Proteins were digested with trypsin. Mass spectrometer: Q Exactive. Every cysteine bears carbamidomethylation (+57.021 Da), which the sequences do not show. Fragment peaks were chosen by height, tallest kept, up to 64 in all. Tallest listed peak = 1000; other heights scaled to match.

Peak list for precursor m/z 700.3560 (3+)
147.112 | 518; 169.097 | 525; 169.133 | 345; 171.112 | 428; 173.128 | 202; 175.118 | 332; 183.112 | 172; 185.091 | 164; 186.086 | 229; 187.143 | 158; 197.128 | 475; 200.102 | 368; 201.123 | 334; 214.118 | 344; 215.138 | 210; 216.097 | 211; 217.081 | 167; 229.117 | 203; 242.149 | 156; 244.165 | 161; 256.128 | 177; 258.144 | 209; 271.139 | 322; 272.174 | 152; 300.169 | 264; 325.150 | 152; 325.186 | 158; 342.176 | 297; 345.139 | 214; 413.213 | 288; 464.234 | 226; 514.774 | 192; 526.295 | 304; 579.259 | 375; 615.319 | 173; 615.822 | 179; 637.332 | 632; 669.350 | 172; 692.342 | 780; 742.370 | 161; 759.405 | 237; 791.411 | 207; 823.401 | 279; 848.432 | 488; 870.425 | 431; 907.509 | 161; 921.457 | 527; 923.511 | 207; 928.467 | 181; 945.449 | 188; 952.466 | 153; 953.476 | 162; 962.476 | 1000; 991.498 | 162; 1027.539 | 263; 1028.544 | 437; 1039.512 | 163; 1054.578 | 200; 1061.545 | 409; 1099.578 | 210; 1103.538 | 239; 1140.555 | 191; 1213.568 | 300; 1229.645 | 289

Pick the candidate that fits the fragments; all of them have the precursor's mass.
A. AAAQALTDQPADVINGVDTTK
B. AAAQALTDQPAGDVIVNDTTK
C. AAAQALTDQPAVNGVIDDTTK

Answer C: AAAQALTDQPAVNGVIDDTTK. Matched ions (b and y): 11 for A, 11 for B and 15 for C.

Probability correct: 99%
Ion assignments:
  962.476 y9
  692.342 y6
  147.112 y1
  848.432 y8
  870.425 b9
  1061.545 y10
  579.259 y5
  214.118 b3
  271.139 AAQ internal
  526.295 b6
  342.176 b4
  413.213 b5
  464.234 y4
  345.139 TDQ internal
  791.411 y7
  945.449 y9-NH3
  615.822 y12++ iso1
  615.319 y12++
  742.370 b8
  325.150 b4-NH3